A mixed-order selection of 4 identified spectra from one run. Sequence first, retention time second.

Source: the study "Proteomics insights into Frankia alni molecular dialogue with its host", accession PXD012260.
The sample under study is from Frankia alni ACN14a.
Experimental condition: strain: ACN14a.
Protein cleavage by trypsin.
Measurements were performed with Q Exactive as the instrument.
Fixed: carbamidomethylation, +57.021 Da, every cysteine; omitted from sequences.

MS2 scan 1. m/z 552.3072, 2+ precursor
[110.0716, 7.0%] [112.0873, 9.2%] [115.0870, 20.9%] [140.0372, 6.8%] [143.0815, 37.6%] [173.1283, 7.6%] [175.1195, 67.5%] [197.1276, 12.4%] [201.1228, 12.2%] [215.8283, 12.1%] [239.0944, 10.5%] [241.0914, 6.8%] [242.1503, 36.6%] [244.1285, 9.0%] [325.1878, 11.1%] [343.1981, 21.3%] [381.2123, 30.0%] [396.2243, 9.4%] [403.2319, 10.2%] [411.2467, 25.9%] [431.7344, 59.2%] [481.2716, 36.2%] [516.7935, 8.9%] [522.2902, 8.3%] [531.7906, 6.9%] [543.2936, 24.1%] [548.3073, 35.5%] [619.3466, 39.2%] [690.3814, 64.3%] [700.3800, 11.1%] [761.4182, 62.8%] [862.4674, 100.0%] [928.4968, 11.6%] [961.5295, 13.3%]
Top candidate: AAVTAAAHHVR (99%)
Peak assignments:
[110.0716, 7.0%] [imm H] [112.0873, 9.2%] [imm R-NH3] [115.0870, 20.9%] [a2] [140.0372, 6.8%] [unknown] [143.0815, 37.6%] [b2] [173.1283, 7.6%] [internal VT-CO] [175.1195, 67.5%] [y1] [197.1276, 12.4%] [unknown] [201.1228, 12.2%] [internal VT] [215.8283, 12.1%] [unknown] [239.0944, 10.5%] [unknown] [241.0914, 6.8%] [unknown] [242.1503, 36.6%] [b3] [244.1285, 9.0%] [internal TAA] [325.1878, 11.1%] [b4-H2O] [343.1981, 21.3%] [b4] [381.2123, 30.0%] [y7++] [396.2243, 9.4%] [b5-H2O] [403.2319, 10.2%] [unknown] [411.2467, 25.9%] [y3] [431.7344, 59.2%] [y8++] [481.2716, 36.2%] [y9++] [516.7935, 8.9%] [y10++] [522.2902, 8.3%] [unknown] [531.7906, 6.9%] [unknown] [543.2936, 24.1%] [unknown] [548.3073, 35.5%] [y4] [619.3466, 39.2%] [y5] [690.3814, 64.3%] [y6] [700.3800, 11.1%] [unknown] [761.4182, 62.8%] [y7] [862.4674, 100.0%] [y8] [928.4968, 11.6%] [unknown] [961.5295, 13.3%] [y9]
RT: 8.8 min

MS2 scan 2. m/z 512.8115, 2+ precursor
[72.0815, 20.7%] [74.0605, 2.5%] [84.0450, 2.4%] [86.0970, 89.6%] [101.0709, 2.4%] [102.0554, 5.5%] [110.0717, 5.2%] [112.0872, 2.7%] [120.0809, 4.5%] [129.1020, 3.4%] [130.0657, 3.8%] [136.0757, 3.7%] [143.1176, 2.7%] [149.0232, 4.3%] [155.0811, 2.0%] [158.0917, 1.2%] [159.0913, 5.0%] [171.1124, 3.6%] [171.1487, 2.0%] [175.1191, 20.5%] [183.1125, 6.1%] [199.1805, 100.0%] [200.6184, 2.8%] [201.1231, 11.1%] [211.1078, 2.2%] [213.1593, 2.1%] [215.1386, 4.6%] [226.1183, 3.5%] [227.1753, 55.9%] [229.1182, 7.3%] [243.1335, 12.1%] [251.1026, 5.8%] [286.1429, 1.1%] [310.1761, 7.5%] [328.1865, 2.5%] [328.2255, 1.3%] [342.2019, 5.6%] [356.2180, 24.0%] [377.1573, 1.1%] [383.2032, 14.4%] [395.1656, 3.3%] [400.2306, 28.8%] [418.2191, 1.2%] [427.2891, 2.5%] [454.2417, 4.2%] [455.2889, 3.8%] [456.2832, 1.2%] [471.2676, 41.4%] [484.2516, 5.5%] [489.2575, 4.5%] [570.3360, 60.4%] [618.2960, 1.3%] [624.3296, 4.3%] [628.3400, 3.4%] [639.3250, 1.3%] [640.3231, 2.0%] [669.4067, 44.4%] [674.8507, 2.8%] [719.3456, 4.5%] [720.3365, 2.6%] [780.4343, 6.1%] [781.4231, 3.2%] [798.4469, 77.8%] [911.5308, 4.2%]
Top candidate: LLEVVAPQR (99%)
Peak assignments:
[72.0815, 20.7%] [imm V] [74.0605, 2.5%] [unknown] [84.0450, 2.4%] [imm E-H2O] [86.0970, 89.6%] [imm L/I] [101.0709, 2.4%] [imm Q] [102.0554, 5.5%] [imm E] [110.0717, 5.2%] [unknown] [112.0872, 2.7%] [imm R-NH3] [120.0809, 4.5%] [unknown] [129.1020, 3.4%] [unknown] [130.0657, 3.8%] [unknown] [136.0757, 3.7%] [unknown] [143.1176, 2.7%] [internal VA-CO] [149.0232, 4.3%] [unknown] [155.0811, 2.0%] [unknown] [158.0917, 1.2%] [y1-NH3] [159.0913, 5.0%] [unknown] [171.1124, 3.6%] [internal VA] [171.1487, 2.0%] [unknown] [175.1191, 20.5%] [y1] [183.1125, 6.1%] [unknown] [199.1805, 100.0%] [a2] [200.6184, 2.8%] [unknown] [201.1231, 11.1%] [internal EV-CO] [211.1078, 2.2%] [internal EV-H2O] [213.1593, 2.1%] [unknown] [215.1386, 4.6%] [internal LE-CO] [226.1183, 3.5%] [internal PQ] [227.1753, 55.9%] [b2] [229.1182, 7.3%] [internal EV] [243.1335, 12.1%] [internal LE] [251.1026, 5.8%] [unknown] [286.1429, 1.1%] [unknown] [310.1761, 7.5%] [internal EVV-H2O] [328.1865, 2.5%] [internal EVV] [328.2255, 1.3%] [a3] [342.2019, 5.6%] [internal LEV] [356.2180, 24.0%] [b3] [377.1573, 1.1%] [unknown] [383.2032, 14.4%] [y3-NH3] [395.1656, 3.3%] [unknown] [400.2306, 28.8%] [y3] [418.2191, 1.2%] [unknown] [427.2891, 2.5%] [a4] [454.2417, 4.2%] [y4-NH3] [455.2889, 3.8%] [b4] [456.2832, 1.2%] [unknown] [471.2676, 41.4%] [y4] [484.2516, 5.5%] [unknown] [489.2575, 4.5%] [unknown] [570.3360, 60.4%] [y5] [618.2960, 1.3%] [unknown] [624.3296, 4.3%] [unknown] [628.3400, 3.4%] [unknown] [639.3250, 1.3%] [unknown] [640.3231, 2.0%] [unknown] [669.4067, 44.4%] [y6] [674.8507, 2.8%] [unknown] [719.3456, 4.5%] [unknown] [720.3365, 2.6%] [unknown] [780.4343, 6.1%] [y7-H2O] [781.4231, 3.2%] [y7-NH3] [798.4469, 77.8%] [y7] [911.5308, 4.2%] [y8]
Probable co-eluting peptide: EHQPDLVTEAGWR, 3+, precursor 513.25. Ions: b3 395.1656, y3 418.2191, y4 489.2575, y5 618.2960, y6 719.3456, b6 720.3365
RT: 37.2 min

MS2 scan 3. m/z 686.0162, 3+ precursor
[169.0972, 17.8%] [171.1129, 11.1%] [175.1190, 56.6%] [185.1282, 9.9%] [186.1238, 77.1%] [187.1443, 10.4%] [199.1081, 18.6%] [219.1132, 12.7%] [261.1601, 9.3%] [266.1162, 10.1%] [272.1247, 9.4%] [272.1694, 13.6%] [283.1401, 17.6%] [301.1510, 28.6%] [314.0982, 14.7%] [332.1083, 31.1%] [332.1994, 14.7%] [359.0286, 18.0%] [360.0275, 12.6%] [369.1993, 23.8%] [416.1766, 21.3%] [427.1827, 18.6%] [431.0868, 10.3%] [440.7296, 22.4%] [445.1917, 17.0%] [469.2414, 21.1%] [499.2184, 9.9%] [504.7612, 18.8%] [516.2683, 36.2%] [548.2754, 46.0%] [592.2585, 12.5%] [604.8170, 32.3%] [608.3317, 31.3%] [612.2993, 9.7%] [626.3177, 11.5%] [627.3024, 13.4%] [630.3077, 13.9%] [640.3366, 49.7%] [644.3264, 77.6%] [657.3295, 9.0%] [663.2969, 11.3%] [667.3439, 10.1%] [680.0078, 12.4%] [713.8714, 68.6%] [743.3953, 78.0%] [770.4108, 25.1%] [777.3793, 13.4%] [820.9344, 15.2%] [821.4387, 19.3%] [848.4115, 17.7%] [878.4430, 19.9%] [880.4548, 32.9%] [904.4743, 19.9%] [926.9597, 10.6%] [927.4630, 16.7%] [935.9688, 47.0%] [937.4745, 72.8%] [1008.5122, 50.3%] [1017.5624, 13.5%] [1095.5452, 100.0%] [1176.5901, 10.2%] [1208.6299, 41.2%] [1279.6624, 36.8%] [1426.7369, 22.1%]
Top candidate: GKDDTLFALSAGHVQFGHR (99%)
Peak assignments:
[169.0972, 17.8%] [b2-NH3] [171.1129, 11.1%] [unknown] [175.1190, 56.6%] [y1] [185.1282, 9.9%] [internal AL] [186.1238, 77.1%] [b2] [187.1443, 10.4%] [unknown] [199.1081, 18.6%] [unknown] [219.1132, 12.7%] [internal FA] [261.1601, 9.3%] [internal LF] [266.1162, 10.1%] [unknown] [272.1247, 9.4%] [unknown] [272.1694, 13.6%] [unknown] [283.1401, 17.6%] [b3-H2O] [301.1510, 28.6%] [b3] [314.0982, 14.7%] [internal DDT-H2O] [332.1083, 31.1%] [internal DDT] [332.1994, 14.7%] [internal LFA] [359.0286, 18.0%] [unknown] [360.0275, 12.6%] [unknown] [369.1993, 23.8%] [y3] [416.1766, 21.3%] [b4] [427.1827, 18.6%] [unknown] [431.0868, 10.3%] [unknown] [440.7296, 22.4%] [y7++] [445.1917, 17.0%] [internal DDTL] [469.2414, 21.1%] [y8++] [499.2184, 9.9%] [b5-H2O] [504.7612, 18.8%] [y9++] [516.2683, 36.2%] [y4] [548.2754, 46.0%] [y10++] [592.2585, 12.5%] [unknown] [604.8170, 32.3%] [y11++] [608.3317, 31.3%] [unknown] [612.2993, 9.7%] [b6-H2O] [626.3177, 11.5%] [unknown] [627.3024, 13.4%] [y5-NH3] [630.3077, 13.9%] [b6] [640.3366, 49.7%] [y12++] [644.3264, 77.6%] [y5] [657.3295, 9.0%] [b13++] [663.2969, 11.3%] [unknown] [667.3439, 10.1%] [unknown] [680.0078, 12.4%] [prec-H2O+++] [713.8714, 68.6%] [y13++] [743.3953, 78.0%] [y6] [770.4108, 25.1%] [y14++] [777.3793, 13.4%] [b7] [820.9344, 15.2%] [y15++] [821.4387, 19.3%] [y15++ isotope] [848.4115, 17.7%] [b8] [878.4430, 19.9%] [y16++] [880.4548, 32.9%] [y7] [904.4743, 19.9%] [unknown] [926.9597, 10.6%] [y17-H2O++] [927.4630, 16.7%] [y17-H2O++ isotope] [935.9688, 47.0%] [y17++] [937.4745, 72.8%] [y8] [1008.5122, 50.3%] [y9] [1017.5624, 13.5%] [unknown] [1095.5452, 100.0%] [y10] [1176.5901, 10.2%] [b12] [1208.6299, 41.2%] [y11] [1279.6624, 36.8%] [y12] [1426.7369, 22.1%] [y13]
RT: 40.8 min

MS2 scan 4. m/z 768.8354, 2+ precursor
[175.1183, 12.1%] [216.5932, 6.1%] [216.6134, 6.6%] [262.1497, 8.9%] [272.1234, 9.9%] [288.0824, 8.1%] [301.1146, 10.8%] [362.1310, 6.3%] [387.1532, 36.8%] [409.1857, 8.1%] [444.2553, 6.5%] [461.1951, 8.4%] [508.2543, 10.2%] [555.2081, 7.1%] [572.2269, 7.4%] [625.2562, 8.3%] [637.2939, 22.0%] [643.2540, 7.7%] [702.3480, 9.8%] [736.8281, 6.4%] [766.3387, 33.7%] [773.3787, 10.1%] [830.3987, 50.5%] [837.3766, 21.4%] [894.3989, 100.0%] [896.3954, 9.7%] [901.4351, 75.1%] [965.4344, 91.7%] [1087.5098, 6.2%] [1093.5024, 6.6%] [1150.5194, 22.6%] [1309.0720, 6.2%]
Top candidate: VGDDGQAGAEEVM(+15.99)SR (99%)
Peak assignments:
[175.1183, 12.1%] [y1] [216.5932, 6.1%] [unknown] [216.6134, 6.6%] [unknown] [262.1497, 8.9%] [y2] [272.1234, 9.9%] [b3] [288.0824, 8.1%] [internal GDD] [301.1146, 10.8%] [internal DGQ] [362.1310, 6.3%] [unknown] [387.1532, 36.8%] [b4] [409.1857, 8.1%] [y3] [444.2553, 6.5%] [y4-CH4SO] [461.1951, 8.4%] [unknown] [508.2543, 10.2%] [y4] [555.2081, 7.1%] [b6-NH3] [572.2269, 7.4%] [b6] [625.2562, 8.3%] [b7-H2O] [637.2939, 22.0%] [y5] [643.2540, 7.7%] [unknown] [702.3480, 9.8%] [unknown] [736.8281, 6.4%] [prec-CH4SO++] [766.3387, 33.7%] [y6] [773.3787, 10.1%] [y7-CH4SO] [830.3987, 50.5%] [y8-CH4SO] [837.3766, 21.4%] [y7] [894.3989, 100.0%] [y8] [896.3954, 9.7%] [unknown] [901.4351, 75.1%] [y9-CH4SO] [965.4344, 91.7%] [y9] [1087.5098, 6.2%] [unknown] [1093.5024, 6.6%] [y10] [1150.5194, 22.6%] [y11] [1309.0720, 6.2%] [unknown]
RT: 19.1 min